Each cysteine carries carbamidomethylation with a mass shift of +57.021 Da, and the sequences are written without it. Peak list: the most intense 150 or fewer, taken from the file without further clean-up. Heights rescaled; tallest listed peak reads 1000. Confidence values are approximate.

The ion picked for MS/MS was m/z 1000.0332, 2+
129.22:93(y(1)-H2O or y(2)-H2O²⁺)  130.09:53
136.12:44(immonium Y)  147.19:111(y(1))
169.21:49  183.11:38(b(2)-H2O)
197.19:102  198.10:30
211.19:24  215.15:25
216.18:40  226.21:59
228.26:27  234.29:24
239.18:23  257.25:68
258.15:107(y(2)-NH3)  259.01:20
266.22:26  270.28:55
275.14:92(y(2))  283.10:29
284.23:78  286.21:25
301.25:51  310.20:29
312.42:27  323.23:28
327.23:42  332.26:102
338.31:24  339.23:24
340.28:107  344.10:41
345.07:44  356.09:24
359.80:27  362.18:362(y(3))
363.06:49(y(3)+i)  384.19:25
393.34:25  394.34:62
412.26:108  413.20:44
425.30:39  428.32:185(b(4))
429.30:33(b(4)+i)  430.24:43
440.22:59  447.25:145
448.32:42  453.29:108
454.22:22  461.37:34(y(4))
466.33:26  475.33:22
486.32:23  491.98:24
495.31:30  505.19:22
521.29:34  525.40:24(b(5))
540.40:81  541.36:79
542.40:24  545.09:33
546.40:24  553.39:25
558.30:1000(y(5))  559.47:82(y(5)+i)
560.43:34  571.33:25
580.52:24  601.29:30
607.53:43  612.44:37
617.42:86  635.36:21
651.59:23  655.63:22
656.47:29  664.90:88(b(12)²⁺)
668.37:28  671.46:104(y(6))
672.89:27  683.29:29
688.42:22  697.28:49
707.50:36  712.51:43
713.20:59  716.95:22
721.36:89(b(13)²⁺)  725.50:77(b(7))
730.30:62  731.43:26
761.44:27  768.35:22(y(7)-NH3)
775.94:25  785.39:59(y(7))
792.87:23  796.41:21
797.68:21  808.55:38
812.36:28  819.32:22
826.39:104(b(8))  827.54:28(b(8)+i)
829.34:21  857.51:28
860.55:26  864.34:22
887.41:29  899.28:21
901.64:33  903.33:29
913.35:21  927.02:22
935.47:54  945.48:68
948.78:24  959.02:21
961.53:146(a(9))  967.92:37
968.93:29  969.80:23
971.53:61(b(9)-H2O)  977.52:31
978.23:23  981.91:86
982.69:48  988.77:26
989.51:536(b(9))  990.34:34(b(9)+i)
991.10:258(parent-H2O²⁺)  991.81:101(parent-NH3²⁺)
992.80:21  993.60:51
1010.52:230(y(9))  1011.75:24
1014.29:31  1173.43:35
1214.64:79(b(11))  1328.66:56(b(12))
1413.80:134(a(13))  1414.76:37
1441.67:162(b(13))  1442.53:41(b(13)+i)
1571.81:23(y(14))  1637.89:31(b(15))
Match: EAARPSITYPQNLPVSQK (prob. 99%)
Molecular formula: C88H143N25O28
Calculated monoisotopic mass: 1998.0534 Da
Bonds covered: 12 of 17
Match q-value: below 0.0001
Measured neutral mass: 1998.052 Da
Stretches of unproven order: E1-R4, S6-I7, P10-Q11

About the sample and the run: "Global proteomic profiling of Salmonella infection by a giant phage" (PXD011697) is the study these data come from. Recorded for this sample: organism: Salmonella enterica serovar Typhimurium; material: cells; medium: M9CA medium with glucose. enzyme=trypsin. The mass spectrometer used for acquisition was Orbitrap Fusion Lumos. Expect fragment mass errors of up to 0.5 m/z.